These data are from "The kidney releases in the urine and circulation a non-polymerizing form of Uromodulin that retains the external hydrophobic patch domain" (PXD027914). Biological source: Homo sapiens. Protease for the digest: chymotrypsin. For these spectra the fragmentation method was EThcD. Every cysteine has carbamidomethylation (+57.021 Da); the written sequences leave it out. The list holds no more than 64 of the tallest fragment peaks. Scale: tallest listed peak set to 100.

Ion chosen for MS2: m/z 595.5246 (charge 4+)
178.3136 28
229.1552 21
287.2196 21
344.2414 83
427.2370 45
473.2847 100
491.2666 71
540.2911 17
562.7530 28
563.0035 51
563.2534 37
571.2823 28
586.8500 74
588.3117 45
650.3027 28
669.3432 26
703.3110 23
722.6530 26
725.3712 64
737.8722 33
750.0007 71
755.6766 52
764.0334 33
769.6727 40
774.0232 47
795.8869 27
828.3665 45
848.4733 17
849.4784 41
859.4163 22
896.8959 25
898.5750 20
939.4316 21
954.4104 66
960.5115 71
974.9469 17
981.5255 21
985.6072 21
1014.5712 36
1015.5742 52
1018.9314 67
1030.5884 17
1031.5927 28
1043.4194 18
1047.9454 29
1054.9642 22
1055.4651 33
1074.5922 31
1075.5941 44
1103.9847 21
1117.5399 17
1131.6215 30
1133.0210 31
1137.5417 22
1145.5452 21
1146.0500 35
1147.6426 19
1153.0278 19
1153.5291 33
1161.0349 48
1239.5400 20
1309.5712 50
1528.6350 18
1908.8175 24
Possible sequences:
#1 RLGEDHKQCVPHDQCACGVL (0.99)
Modified residues: only the fixed ones; Explained intensity: 51%; Backbone bonds with an ion: 17 of 19; From protein: Vitamin K-dependent protein Z (PROZ, P22891); Position in protein: 157-176; Species: Homo sapiens; Observed mass: 2378.069 Da
Ions assigned: 473.2847: c4 | 344.2414: c3 | 491.2666: c8++ | 750.0007: b19+++ | 1018.9314: z17++ | 954.4104: z16++ | 725.3712: c6 | 755.6766: c19+++ | 828.3665: z14++ | 427.2370: c7++ | 588.3117: c5 | 1055.4651: c17++ 13C | 737.8722: c12++ | 1133.0210: c19++ | 650.3027: c16+++ | 571.2823: b5 | 722.6530: c18+++ | 669.3432: c11++ | 896.8959: z15++ | 1908.8175: z16+H | 1054.9642: c17++ | 859.4163: c14++ | 939.4316: c15++ | 287.2196: c2 | 981.5255: c8 | 1103.9847: z19++ | 1239.5400: z11 | 1043.4194: z9 | 1528.6350: z13+H | 974.9469: c16++